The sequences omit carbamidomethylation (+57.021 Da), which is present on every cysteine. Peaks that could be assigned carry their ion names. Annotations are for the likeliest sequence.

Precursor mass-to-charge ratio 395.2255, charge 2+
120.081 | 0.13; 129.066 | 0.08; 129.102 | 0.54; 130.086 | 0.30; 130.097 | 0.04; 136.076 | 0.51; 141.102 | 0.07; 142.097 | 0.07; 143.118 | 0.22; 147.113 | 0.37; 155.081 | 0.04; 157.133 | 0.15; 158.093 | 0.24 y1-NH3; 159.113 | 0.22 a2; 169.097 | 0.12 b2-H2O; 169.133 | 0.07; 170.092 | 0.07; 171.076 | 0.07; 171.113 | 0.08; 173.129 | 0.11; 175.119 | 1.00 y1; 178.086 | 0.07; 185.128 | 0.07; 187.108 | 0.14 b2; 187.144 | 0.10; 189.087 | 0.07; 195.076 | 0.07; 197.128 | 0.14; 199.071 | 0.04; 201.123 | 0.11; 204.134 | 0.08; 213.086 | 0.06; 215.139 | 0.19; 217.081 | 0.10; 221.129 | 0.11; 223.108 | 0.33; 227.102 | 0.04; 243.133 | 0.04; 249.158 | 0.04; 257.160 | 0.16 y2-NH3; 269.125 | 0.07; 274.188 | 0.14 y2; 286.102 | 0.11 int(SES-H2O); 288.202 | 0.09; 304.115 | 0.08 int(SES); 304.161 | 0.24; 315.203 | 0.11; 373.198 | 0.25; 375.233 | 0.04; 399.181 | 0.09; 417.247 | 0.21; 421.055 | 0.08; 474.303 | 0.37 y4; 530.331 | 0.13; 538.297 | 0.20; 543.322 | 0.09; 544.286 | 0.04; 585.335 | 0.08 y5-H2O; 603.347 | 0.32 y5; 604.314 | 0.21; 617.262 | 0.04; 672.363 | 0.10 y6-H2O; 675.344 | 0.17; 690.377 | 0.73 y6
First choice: VSESLVR
Estimated probability: 0.98
Modified residues: none; Elemental formula: C33H60N10O12; Calculated mass: 788.4392 Da; Share of listed intensity explained: 37%; Backbone bonds with an ion: 5 of 6; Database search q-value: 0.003; Species: Mus musculus

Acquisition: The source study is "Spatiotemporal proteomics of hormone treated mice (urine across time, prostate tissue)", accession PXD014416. The sample comes from Mus musculus. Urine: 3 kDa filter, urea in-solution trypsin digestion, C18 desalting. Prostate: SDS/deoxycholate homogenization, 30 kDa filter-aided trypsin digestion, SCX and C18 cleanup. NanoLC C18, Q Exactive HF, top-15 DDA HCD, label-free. Conditions of this sample: material: prostate; treatment: untreated; time: 8 weeks. Enzyme: trypsin. The data were collected using HCD fragmentation.